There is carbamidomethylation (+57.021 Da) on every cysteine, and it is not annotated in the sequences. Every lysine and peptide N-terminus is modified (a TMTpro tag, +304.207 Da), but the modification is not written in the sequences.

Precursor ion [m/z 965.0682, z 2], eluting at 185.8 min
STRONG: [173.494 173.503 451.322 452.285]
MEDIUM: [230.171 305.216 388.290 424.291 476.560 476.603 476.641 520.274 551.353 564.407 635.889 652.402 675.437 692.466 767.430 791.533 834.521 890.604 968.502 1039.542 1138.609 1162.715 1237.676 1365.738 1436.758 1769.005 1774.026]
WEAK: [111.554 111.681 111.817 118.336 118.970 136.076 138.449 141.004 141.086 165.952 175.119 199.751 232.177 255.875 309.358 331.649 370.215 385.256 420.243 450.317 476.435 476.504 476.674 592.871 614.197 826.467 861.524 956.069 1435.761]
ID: FVTDSNAVVQLK (very high, 99%)
PTMs: only the fixed ones
Elemental formula: C75[13C]14H147N17[15N]4O25
Explained intensity: 53%
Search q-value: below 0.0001
Stretches of unproven order: S5-N6
What each peak is:
* 451.32 = y1
* 452.29 = b1
* 1039.54 = b7
* 692.47 = y3
* 1138.61 = b8
* 767.43 = b4
* 1237.68 = b9
* 564.41 = y2
* 305.22 = intact tag
* 791.53 = y4
* 968.50 = b6
* 551.35 = b2
* 1365.74 = b10
* 1162.72 = y8
* 675.44 = y3-NH3
* 890.60 = y5
* 652.40 = b3
* 424.29 = a1
* 956.07 = parent-H2O++

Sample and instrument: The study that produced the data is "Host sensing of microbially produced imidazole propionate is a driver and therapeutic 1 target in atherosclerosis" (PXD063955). The specimen is from Mus musculus. Enzyme used for proteolysis: trypsin. Which instrument and fragmentation? Orbitrap Fusion and HCD.